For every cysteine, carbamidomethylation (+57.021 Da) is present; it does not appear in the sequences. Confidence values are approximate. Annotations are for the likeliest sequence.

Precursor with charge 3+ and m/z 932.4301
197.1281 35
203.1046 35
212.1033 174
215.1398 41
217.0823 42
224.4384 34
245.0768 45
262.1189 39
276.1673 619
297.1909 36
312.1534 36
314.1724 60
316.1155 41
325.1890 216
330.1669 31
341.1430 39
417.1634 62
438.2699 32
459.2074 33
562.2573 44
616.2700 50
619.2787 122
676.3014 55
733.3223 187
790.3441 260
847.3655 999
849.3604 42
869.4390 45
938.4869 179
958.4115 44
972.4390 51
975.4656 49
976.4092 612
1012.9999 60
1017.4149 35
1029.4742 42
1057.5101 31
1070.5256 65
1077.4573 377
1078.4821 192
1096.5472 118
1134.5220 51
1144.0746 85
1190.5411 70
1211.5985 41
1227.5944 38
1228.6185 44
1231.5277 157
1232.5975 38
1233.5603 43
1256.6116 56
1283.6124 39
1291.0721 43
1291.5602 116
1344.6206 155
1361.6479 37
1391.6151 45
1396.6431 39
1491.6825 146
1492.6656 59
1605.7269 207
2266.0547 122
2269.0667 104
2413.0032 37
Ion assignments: b2-H2O = 197.1281, b2 = 215.1398, TD internal = 217.0823, DE internal = 245.0768, FN internal = 262.1189, y2 = 276.1673, b3-H2O = 312.1534, DEA internal = 316.1155, b3 = 330.1669, TDEA internal = 417.1634, b4 = 459.2074, y6 = 562.2573, b11++ = 616.2700, y7 = 619.2787, y8 = 676.3014, y9 = 733.3223, y10 = 790.3441, y11 = 847.3655, y12 = 976.4092, y13 = 1077.4573, y14 = 1190.5411, y25++ = 1233.5603, y26++ = 1291.0721, b12 = 1344.6206, b13 = 1491.6825, b14 = 1605.7269, y23 = 2266.0547
Best candidate: ITDEASDDLRDIFNLTEGGGGGGGGDTR
Confidence in the match: 99%
Other contenders: none
Modifications: none
Elemental formula: C113H179N35O48
Calculated mass: 2794.2642 Da
Mass error: +1.5 ppm
Backbone bonds with an ion: 17 of 27
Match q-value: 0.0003
Order not shown by the fragments: I1-T2, S6-D11, G23-D26, T27-R28

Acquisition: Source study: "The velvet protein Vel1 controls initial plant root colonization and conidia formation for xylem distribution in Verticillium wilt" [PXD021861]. The origin of the sample is Verticillium dahliae JR2. Recorded for this sample: strain: JR2; material: mycelium; medium: potato dextrose medium; time: 72 h growth; extract: GFP-Trap affinity pull-down. The protein sample was treated with trypsin for digestion. Spectra from Q Exactive HF. Where isotope peaks gave a fragment's charge, it was converted to its singly charged m/z.